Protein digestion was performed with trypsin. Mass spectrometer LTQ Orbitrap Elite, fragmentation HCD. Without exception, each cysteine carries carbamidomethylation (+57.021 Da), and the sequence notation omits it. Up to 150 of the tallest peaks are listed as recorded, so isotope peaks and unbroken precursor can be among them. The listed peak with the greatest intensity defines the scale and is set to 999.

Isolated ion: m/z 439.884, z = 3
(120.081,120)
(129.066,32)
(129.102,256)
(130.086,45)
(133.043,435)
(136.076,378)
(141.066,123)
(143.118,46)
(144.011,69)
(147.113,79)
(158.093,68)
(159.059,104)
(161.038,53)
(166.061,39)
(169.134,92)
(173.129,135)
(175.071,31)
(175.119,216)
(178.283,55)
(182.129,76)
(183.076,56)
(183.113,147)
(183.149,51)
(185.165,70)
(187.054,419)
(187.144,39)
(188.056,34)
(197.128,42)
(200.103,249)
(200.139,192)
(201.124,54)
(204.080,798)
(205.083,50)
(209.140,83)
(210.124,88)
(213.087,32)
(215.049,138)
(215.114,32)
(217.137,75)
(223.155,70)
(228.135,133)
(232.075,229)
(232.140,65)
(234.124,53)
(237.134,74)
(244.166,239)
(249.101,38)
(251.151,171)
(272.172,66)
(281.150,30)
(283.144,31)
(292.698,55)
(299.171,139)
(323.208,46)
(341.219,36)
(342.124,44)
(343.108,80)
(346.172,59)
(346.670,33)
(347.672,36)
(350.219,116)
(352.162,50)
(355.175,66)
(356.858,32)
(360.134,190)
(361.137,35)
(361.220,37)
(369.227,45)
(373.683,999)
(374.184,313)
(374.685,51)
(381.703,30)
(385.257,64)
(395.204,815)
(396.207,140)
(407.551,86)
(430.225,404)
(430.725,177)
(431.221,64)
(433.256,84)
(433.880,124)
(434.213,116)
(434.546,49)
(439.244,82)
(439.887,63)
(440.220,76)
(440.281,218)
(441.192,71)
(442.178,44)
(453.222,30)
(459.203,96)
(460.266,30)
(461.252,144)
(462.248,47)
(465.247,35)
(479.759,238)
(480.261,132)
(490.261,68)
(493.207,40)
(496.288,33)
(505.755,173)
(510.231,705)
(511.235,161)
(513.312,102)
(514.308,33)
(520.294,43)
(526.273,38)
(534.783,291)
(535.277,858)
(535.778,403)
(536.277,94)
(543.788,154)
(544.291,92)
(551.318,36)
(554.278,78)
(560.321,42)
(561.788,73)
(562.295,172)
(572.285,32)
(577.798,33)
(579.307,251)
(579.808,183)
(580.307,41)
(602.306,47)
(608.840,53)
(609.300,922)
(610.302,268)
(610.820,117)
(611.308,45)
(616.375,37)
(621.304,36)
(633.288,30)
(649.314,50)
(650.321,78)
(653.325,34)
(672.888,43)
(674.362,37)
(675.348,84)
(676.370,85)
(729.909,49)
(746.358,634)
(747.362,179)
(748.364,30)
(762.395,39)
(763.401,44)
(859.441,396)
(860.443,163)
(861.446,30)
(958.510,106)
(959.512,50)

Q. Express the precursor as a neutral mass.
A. The calculation (m/z − 1.00728) × 3 returns 1316.630 Da.

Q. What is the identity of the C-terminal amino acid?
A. Arginine, i.e. R.

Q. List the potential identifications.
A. CAQVLHVDYGR
Estimated probability: 0.99
Alternatives: none close

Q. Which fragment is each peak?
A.
175.119 y(1) +R
232.140 y(2) +G
395.204 y(3) +Y
510.231 y(4) +D
609.300 y(5) +V
746.358 y(6) +H
373.683 y(6)²⁺
859.441 y(7) +L
430.225 y(7)²⁺
958.510 y(8) +V
479.759 y(8)²⁺
543.788 y(9)²⁺ +Q
579.307 y(10)²⁺ +A
232.075 b(2) +CA
360.134 b(3) +Q
459.203 b(4) +V
572.285 b(5) +L
355.175 b(6)²⁺ +H
158.093 y(1)-NH3
215.114 y(2)-NH3
493.207 y(4)-NH3
534.783 y(9)-H2O²⁺
535.277 y(9)-NH3²⁺
342.124 b(3)-H2O
343.108 b(3)-NH3
442.178 b(4)-NH3
554.278 b(5)-H2O
346.172 b(6)-H2O²⁺
453.222 b(8)-H2O²⁺
133.043 a(1)
204.080 a(2)
544.291 a(5)
433.880 parent-H2O³⁺
439.887 parent³⁺
200.103 int(AQ)
200.139 int(QV-CO)
209.140 int(HV-CO)
223.155 int(LH-CO)
228.135 int(QV)
237.134 int(HV)
251.151 int(LH)
299.171 int(AQV)
341.219 int(QVL)
350.219 int(VLH)
352.162 int(HVD)
465.247 int(LHVD)
136.076 Y immonium
205.083 a(2) M+1
346.670 b(6)-H2O²⁺ M+1
361.137 b(3) M+1
374.184 y(6)²⁺ M+1
374.685 y(6)²⁺ M+2
396.207 y(3) M+1
430.725 y(7)²⁺ M+1
434.213 parent-H2O³⁺ M+1
434.546 parent-H2O³⁺ M+2
440.220 parent³⁺ M+1
480.261 y(8)²⁺ M+1
511.235 y(4) M+1
535.778 y(9)-NH3²⁺ M+1
536.277 y(9)-NH3²⁺ M+2
579.808 y(10)²⁺ M+1
580.307 y(10)²⁺ M+2
610.302 y(5) M+1
611.308 y(5) M+2
747.362 y(6) M+1
748.364 y(6) M+2
860.443 y(7) M+1
861.446 y(7) M+2
959.512 y(8) M+1